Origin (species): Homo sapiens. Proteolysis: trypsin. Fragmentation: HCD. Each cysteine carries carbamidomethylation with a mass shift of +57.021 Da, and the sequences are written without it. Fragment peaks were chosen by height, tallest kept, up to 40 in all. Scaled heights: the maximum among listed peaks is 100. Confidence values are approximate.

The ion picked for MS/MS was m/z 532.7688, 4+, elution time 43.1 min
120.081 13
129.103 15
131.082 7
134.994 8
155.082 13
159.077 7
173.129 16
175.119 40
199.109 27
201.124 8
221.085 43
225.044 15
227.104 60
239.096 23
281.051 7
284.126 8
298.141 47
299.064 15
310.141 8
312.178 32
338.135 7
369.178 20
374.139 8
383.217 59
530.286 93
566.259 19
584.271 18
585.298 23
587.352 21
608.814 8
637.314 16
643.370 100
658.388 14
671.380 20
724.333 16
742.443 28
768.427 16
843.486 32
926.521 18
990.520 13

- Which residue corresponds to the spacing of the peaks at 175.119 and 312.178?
  Spacing 137.059 -> histidine (H), residue mass 137.059.

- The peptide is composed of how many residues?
  20 residues in total.

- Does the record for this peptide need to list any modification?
  Yes. Mods: oxidation on M13.

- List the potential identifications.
  ASQPEAASLGPEM[Oxidation]TVLFAHR
P(correct): 99%
Not ruled out: nothing close

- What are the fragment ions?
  {"120.081": "immonium F", "131.082": "a2", "155.082": "int GP", "159.077": "b2", "173.129": "int SL-CO", "175.119": "y1", "199.109": "int PE-CO", "201.124": "int SL", "227.104": "int PE", "284.126": "int GPE", "298.141": "int PEA", "312.178": "y2", "369.178": "int PEAA", "374.139": "int PEM[Oxidation]", "383.217": "y3", "530.286": "y4", "566.259": "b6-H2O", "584.271": "b6", "608.814": "y10++", "643.370": "y5", "724.333": "b8-H2O", "742.443": "y6", "843.486": "y7", "926.521": "y8-CH4SO", "990.520": "y8"}

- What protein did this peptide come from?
  E3 ubiquitin-protein ligase SH3RF2 (SH3RF2, Q8TEC5), residues 673 to 692.

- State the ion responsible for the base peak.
  Identity of m/z 643.370: y5 - the last 5 residues (LFAHR), charge 1+.

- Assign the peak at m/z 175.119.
  m/z 175.119, ion y1, the last residue (R), charge 1+.